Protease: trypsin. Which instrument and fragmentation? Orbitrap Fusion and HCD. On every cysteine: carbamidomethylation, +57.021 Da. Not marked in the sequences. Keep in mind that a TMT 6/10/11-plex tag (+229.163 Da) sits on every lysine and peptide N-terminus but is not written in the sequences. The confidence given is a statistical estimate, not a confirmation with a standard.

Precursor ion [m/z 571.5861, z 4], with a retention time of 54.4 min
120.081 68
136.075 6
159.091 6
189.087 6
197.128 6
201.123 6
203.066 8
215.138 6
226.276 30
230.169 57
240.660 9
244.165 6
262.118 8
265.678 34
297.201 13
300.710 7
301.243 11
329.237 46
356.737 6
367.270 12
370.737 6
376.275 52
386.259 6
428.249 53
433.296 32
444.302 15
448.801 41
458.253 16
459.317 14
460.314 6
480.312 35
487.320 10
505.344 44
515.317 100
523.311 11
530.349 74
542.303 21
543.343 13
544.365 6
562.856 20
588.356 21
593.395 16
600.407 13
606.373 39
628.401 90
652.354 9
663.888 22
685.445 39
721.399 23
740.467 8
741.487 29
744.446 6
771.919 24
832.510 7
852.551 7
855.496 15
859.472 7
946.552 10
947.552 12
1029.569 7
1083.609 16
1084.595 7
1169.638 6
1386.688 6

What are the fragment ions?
{"y1": 376.275, "y2++": 367.270, "y3++": 448.801, "y4++": 505.344, "y5++": 562.856, "y6++": 606.373, "y7++": 663.888, "y8++": 721.399, "y9++": 771.919, "b1": 329.237, "b2": 515.317, "b3": 628.401, "b4": 741.487, "a1": 301.243, "a2": 487.320, "a3": 600.407, "int LT-H2O": 197.128, "int DS": 203.066, "int LT": 215.138, "Imm-Y": 136.075, "Imm-W": 159.091, "whole tag": 230.169}

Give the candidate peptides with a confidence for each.
VWILTDDSDIYKK (firm)

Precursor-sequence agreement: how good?
The error is +1.0 ppm, given a calculated m/z of 571.5855.

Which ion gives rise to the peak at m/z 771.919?
The ion observed at m/z 771.919 is y9++. It represents the last 9 residues (TDDSDIYKK), charge 2+.